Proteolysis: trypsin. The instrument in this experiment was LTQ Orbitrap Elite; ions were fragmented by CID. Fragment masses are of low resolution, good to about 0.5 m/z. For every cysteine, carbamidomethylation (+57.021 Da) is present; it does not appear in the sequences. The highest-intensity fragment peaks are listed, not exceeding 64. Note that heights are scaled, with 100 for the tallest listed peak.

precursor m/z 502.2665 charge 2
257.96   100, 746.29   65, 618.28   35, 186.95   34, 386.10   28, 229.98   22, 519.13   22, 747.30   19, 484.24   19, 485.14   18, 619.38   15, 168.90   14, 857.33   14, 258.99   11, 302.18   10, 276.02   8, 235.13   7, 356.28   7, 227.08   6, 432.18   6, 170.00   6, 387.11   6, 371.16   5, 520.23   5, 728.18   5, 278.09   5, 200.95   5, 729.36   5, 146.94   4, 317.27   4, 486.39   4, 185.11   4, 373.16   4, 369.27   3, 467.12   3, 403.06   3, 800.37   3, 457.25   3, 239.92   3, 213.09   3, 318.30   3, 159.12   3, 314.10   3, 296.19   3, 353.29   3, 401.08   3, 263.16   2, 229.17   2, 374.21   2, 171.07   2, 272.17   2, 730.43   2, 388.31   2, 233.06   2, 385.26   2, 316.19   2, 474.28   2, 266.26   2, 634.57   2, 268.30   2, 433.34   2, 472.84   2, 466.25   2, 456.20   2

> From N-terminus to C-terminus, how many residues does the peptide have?
9 residues in total.

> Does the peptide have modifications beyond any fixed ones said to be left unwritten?
Negative.

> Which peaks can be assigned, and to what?
146.94 y1; 317.27 y3; 432.18 y4; 519.13 y5; 618.28 y6; 746.29 y7; 257.96 b2; 386.10 b3; 857.33 b8; 467.12 b4-H2O; 229.98 a2; 159.12 immonium W; 387.11 b3 iso1; 433.34 y4 iso1; 520.23 y5 iso1; 619.38 y6 iso1; 747.30 y7 iso1

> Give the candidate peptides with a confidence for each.
1. AWQVSDAVK	near certain, 99%

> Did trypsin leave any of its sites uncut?
None present.

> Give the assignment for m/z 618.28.
The identity of the m/z 618.28 peak is y6: the last 6 residues (VSDAVK), charge 1+.

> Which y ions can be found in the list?
y1, y3, y4, y5, y6 and y7.